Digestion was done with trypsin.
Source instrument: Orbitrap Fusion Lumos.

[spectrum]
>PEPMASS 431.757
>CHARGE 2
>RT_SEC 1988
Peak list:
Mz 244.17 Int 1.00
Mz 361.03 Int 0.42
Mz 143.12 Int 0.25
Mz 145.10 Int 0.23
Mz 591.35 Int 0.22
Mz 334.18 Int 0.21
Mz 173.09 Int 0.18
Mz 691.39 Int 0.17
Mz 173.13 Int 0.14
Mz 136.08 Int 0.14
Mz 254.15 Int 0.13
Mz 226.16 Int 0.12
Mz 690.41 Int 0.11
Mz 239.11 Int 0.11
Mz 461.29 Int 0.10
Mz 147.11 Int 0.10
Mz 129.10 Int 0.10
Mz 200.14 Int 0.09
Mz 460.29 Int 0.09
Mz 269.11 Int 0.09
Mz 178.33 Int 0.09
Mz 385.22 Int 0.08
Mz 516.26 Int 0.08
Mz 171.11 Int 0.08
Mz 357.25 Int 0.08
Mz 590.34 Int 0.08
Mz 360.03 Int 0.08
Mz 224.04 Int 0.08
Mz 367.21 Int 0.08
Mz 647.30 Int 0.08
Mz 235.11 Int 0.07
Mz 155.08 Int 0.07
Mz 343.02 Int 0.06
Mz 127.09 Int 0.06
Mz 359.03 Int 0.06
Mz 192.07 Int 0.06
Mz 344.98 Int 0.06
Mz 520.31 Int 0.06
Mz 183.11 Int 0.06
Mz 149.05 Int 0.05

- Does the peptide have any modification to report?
  No, there is none to report.

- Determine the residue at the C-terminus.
  Residue: lysine (K).

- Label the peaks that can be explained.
    147.11 y1 +K
  244.17 y2 +P
  357.25 y3 +I
  520.31 y4 +Y
  591.35 y5 +A
  690.41 y6 +V
  173.09 b2 +AT
  129.10 y1-H2O
  226.16 y2-H2O
  155.08 b2-H2O
  254.15 b3-H2O
  145.10 a2
  143.12 VA-CO internal
  171.11 VA internal
  235.11 AY internal
  334.18 VAY internal
  136.08 Imm-Y

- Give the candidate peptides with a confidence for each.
    ATVAYIPK	99%

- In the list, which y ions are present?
  y1, y2, y3, y4, y5 and y6.

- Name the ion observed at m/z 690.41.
  At m/z 690.41 the ion is y6, which denotes the last 6 residues (VAYIPK), charge 1+.